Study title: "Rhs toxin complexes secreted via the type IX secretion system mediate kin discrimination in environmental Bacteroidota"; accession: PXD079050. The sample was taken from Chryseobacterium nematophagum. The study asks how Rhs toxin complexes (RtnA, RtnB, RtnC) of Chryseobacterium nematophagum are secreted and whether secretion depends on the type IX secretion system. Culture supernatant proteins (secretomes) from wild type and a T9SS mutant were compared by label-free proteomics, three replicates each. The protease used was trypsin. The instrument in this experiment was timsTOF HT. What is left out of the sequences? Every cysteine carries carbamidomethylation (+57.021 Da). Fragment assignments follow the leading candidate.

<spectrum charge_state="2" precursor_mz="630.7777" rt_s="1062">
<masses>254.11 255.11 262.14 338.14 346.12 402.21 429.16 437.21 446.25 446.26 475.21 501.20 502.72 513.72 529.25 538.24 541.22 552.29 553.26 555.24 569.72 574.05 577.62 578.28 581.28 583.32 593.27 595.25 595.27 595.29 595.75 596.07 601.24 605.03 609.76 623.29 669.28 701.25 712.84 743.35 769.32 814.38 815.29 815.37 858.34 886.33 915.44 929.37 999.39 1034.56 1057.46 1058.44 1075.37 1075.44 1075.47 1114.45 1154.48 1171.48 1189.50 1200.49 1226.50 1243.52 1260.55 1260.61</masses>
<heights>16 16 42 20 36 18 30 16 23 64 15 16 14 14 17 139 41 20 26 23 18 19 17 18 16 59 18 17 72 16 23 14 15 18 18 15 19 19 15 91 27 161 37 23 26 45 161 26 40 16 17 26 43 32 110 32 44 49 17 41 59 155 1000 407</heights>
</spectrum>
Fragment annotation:
y2 +DK	262.14
y4 +AL	446.26
y5 +H	583.32
y6 +C	743.35
y7 +A	814.38
y8 +T	915.44
y9 +C	1075.47
y9^2	538.24
y10 +N	1189.50
y10^2	595.27
b3 +ANC	346.12
b7	815.29
b8 +A	886.33
b10 +LD	1114.45
y9-H2O	1057.46
y9-NH3	1058.44
y10-H2O	1171.48
b4-H2O	429.16
a8	858.34
prec	1260.55
HALD internal	437.21
Interpretation: ANCTACHALDK - almost certain
PTMs: only the fixed ones
Molecular formula: C49H81N17O18S2
Calculated monoisotopic mass: 1259.5387 Da
Error: +1.7 ppm